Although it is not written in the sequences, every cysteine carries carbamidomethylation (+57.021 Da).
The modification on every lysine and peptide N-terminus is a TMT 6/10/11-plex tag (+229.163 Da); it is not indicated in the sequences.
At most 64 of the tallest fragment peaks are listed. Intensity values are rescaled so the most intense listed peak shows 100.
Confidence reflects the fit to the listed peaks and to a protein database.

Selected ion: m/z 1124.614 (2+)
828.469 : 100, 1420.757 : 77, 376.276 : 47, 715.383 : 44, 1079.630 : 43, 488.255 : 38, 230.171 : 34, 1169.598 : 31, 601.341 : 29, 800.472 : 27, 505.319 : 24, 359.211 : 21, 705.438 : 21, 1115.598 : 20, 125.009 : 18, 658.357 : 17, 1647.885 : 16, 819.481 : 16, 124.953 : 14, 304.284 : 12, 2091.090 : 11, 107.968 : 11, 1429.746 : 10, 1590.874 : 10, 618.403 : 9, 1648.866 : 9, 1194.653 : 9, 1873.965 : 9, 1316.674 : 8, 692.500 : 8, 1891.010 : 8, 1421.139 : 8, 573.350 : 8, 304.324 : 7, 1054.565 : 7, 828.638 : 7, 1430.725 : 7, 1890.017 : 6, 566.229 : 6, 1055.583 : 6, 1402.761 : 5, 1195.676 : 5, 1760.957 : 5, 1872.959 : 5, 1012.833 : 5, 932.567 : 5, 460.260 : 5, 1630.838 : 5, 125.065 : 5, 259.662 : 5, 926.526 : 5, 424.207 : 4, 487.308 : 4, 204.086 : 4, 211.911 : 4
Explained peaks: 376.276 [y1 +K] | 505.319 [y2 +E] | 618.403 [y3 +L] | 705.438 [y4 +S] | 819.481 [y5 +N] | 932.567 [y6 +L] | 1079.630 [y7 +F] | 1194.653 [y8 +D] | 1420.757 [y10 +PE] | 1590.874 [y12 +GL] | 1647.885 [y13 +G] | 1760.957 [y14 +L] | 1890.017 [y15 +E] | 359.211 [b1 +E] | 488.255 [b2 +E] | 601.341 [b3 +L] | 658.357 [b4 +G] | 715.383 [b5 +G] | 828.469 [b6 +L] | 1054.565 [b8 +PE] | 1169.598 [b9 +D] | 1316.674 [b10 +F] | 1429.746 [b11 +L] | 1630.838 [b13 +NS] | 1872.959 [b15 +LE] | 487.308 [y2-18] | 1402.761 [y10-18] | 460.260 [a2] | 573.350 [a3] | 800.472 [a6] | 1115.598 [prec-18^2] | 230.171 [tag ion] | 1873.965 [b15 M+1] | 1891.010 [y15 M+1]
First choice: EELGGLPEDFLNSLEK
Match confidence: near certain, 99%
Mods: only the fixed ones | Theoretical neutral mass: 2247.2040 Da | Bond coverage: 14 of 15 | Source protein: Thimet oligopeptidase (Thop1, P24155) | Protein positions: 194-209 | Protein's organism: Rattus norvegicus

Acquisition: Species: Rattus norvegicus. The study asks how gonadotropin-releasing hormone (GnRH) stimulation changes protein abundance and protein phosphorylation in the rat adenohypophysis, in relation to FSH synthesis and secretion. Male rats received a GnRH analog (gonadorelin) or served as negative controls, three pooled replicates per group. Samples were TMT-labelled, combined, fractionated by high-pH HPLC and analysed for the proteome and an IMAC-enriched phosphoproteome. Sample conditions: material: adenohypophysis; multiplexed conditions: negative control and GnRH (gonadorelin) treated. The digesting enzyme was trypsin. Data were collected with HCD fragmentation on Q Exactive HF.